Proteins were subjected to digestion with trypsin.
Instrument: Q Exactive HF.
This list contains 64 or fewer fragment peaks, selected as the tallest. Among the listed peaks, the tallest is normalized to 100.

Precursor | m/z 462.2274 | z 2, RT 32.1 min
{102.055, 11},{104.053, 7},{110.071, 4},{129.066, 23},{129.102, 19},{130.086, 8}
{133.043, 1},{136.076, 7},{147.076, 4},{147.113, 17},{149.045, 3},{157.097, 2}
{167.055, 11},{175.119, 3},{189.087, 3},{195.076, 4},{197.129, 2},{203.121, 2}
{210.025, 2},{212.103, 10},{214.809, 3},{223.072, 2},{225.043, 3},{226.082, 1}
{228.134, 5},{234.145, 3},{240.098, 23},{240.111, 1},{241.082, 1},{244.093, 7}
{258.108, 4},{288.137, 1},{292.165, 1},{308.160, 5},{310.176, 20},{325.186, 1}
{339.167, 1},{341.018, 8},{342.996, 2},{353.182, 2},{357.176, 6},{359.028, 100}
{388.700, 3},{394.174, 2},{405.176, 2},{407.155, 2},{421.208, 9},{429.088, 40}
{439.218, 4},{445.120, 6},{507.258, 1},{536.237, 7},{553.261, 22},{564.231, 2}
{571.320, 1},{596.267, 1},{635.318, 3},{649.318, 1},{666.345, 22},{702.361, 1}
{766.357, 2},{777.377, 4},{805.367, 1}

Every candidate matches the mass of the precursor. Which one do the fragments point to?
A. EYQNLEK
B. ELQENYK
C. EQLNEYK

C - EQLNEYK. Count the b and y ions that match: 1 for A, 3 for B and 6 for C.

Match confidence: 0.99
Assigned peaks:
102.055	a1
129.102	y1-H2O
130.086	y1-NH3
136.076	imm Y
147.113	y1
240.098	b2-H2O
241.082	b2-NH3
258.108	b2
292.165	y2-H2O
310.176	y2
339.167	internal-LNE-H2O
353.182	b3-H2O
357.176	internal-LNE
388.700	y6-H2O^2
407.155	internal-NEY
421.208	y3-H2O
439.218	y3
536.237	y4-NH3
553.261	y4
596.267	b5-H2O
649.318	y5-NH3
666.345	y5
777.377	y6-NH3